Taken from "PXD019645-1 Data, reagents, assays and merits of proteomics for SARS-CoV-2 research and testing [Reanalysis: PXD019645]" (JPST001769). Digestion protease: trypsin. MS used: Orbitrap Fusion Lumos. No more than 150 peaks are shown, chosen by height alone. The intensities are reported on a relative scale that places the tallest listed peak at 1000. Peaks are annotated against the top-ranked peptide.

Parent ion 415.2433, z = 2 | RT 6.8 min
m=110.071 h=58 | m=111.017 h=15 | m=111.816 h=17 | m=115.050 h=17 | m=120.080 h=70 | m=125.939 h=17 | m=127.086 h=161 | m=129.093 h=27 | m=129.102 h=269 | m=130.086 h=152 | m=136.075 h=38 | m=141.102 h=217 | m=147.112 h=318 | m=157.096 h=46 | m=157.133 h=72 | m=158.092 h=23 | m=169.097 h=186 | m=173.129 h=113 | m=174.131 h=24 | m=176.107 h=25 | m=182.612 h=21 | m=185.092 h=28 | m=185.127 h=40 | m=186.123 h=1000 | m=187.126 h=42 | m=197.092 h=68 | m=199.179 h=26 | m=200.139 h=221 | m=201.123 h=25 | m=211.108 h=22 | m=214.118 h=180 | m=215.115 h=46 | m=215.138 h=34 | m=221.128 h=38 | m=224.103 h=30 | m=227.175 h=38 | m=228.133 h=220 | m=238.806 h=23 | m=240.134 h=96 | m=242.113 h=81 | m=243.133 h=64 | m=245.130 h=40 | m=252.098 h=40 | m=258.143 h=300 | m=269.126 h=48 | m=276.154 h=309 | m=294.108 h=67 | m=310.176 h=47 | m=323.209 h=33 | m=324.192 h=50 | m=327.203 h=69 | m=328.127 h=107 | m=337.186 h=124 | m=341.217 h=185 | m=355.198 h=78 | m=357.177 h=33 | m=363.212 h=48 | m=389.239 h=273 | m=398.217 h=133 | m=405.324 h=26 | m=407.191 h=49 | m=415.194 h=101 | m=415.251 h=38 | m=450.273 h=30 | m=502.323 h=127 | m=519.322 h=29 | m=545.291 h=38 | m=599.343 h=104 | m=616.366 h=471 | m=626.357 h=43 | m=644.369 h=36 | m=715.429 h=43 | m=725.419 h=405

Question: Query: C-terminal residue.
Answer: K, lysine.

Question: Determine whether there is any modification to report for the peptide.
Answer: No, none.

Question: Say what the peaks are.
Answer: y_1+ +K 147.11 | y_2+ +E 276.15 | y_3+ +L 389.24 | y_4+ +L 502.32 | y_5+ +N 616.37 | y_6+ +V 715.43 | b_2+ +NV 214.12 | y_1-H2O+ 129.10 | y_1-NH3+ 130.09 | y_2-H2O+ 258.14 | y_5-NH3+ 599.34 | b_2-NH3+ 197.09 | a_2+ 186.12 | internal-LL-CO 199.18 | internal-NL-CO 200.14 | internal-LE-CO 215.14 | internal-LL 227.18 | internal-NL 228.13 | internal-LE 243.13 | internal-VNL 327.20 | internal-NLL 341.22 | a_2+ isotope 187.13

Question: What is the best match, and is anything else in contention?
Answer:
1) NVNLLEK | almost certain, 99%

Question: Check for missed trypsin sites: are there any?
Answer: Count: 0.

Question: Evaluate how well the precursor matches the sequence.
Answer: Using the theoretical m/z of 415.2425, one obtains an error of +1.8 ppm.

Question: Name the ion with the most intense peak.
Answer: That peak, m/z 186.123, is a_2+: the first 2 residues (NV), charge 1+, minus CO.